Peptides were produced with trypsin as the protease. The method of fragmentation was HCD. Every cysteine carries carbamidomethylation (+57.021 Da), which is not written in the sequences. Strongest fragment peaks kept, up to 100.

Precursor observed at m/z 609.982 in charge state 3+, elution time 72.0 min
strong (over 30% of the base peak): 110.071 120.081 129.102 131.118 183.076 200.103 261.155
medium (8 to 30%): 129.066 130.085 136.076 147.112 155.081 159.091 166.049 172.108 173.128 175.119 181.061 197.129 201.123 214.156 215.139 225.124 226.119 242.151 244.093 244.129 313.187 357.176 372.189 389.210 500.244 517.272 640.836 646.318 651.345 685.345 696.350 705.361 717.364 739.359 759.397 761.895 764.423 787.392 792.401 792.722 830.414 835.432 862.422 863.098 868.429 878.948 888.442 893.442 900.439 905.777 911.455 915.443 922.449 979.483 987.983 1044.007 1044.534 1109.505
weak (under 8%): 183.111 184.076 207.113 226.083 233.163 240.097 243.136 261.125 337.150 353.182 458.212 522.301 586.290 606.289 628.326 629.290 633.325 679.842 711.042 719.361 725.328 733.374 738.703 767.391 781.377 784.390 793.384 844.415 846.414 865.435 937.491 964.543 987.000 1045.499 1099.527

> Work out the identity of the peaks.
y1+ +K = 147.112; y2+ +N = 261.155; y3+ +Q = 389.210; y4+ +Q = 517.272; y5+ +E = 646.318; y6+ +L = 759.397; y7+ +E = 888.442; y10++ +RVH = 640.836; y11++ +E = 705.361; y12++ +I = 761.895; y13++ +F = 835.432; y14++ +S = 878.948; b13++ = 784.390; y1-H2O+ = 129.102; y1-NH3+ = 130.085; y2-NH3+ = 244.129; y3-NH3+ = 372.189; y4-NH3+ = 500.244; y5-NH3+ = 629.290; y11-H2O++ = 696.350; Imm-H = 110.071; Imm-F = 120.081

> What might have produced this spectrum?
ASFIERVHELEQQNK
Reliability: 99%

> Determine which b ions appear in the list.
b13.